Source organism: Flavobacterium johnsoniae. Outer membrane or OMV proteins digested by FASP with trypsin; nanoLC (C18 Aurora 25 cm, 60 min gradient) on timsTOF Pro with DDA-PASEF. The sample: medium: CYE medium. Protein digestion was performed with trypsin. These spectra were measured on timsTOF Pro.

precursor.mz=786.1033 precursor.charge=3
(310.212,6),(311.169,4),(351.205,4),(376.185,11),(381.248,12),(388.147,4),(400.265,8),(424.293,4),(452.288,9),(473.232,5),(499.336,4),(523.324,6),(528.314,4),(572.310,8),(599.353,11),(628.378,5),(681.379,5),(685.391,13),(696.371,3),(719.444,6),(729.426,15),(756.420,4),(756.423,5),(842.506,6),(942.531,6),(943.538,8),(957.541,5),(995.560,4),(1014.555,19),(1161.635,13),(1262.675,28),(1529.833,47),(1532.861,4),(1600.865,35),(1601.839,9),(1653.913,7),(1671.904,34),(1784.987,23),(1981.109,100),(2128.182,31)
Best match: LDFPVLAAPAVTFGDITEVPKR - 0.99
Molecular formula: C110H174N26O31 | Theoretical neutral mass: 2355.2838 Da | Error: +1.8 ppm | Matched intensity: 88% | Bonds covered: 17 of 21 | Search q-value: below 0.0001 | Source protein: RagB/SusD domain protein (Fjoh_0404, A5FMX2) | Position in protein: 431-452 | Protein's organism: Flavobacterium johnsoniae | Precursor neutral mass: 2355.288 Da
Assigned peaks:
- int PVL, 310.212
- int AAPA, 311.169
- b3, 376.185
- int PVLA, 381.248
- y3, 400.265
- int PVLAA, 452.288
- b4, 473.232
- y4, 499.336
- b5, 572.310
- y5, 628.378
- y12(2+), 681.379
- b6, 685.391
- y6, 729.426
- y14-18(2+), 756.420
- b7, 756.423
- y7, 842.506
- y18(2+), 942.531
- y8, 957.541
- b10, 995.560
- y9, 1014.555
- y10, 1161.635
- y11, 1262.675
- y14, 1529.833
- y15, 1600.865
- y16-18, 1653.913
- y16, 1671.904
- y17, 1784.987
- y19, 1981.109
- y20, 2128.182